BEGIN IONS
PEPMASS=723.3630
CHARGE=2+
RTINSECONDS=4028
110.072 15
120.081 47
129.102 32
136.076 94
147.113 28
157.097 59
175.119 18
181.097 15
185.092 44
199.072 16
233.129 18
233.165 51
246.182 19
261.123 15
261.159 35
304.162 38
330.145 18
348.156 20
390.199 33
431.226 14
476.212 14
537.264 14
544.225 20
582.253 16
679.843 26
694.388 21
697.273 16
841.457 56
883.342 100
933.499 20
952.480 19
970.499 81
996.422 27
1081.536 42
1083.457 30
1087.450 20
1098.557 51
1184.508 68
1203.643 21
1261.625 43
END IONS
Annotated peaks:
| m/z | ion |
|---|---|
| 136.076 | immonium Y |
| 970.499 | y8 |
| 157.097 | a2 |
| 841.457 | y7 |
| 1098.557 | y9 |
| 120.081 | immonium F |
| 185.092 | b2 |
| 1261.625 | y10 |
| 1081.536 | y9-NH3 |
| 129.102 | y1-H2O |
| 147.113 | y1 |
| 679.843 | y11++ |
| 694.388 | y6 |
| 1087.450 | b9 |
| 348.156 | b3 |
| 544.225 | b9++ |
| 246.182 | y2 |
| 330.145 | b3-H2O |
| 233.129 | int. PY-CO |
| 199.072 | int. TD(-h2o) |
| 261.123 | int. PY |
| 110.072 | immonium H |
| 476.212 | b4 |
First choice: SPYQEFTD(-h2o)HLVK
Probability: 50%
Other contenders: SPYQEFT(-h2o)DHLVK 40%
Neutral mass: 1444.711 Da

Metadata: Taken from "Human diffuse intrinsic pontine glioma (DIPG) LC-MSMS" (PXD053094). The biological source of the sample is Homo sapiens. Experimental condition: material: anti-Flag immunoprecipitate from whole-cell lysate; extract: Flag affinity pull-down, SDS-PAGE gel bands. The proteins had been digested by trypsin. Instrument used: Q Exactive HF. Fragmentation used: HCD.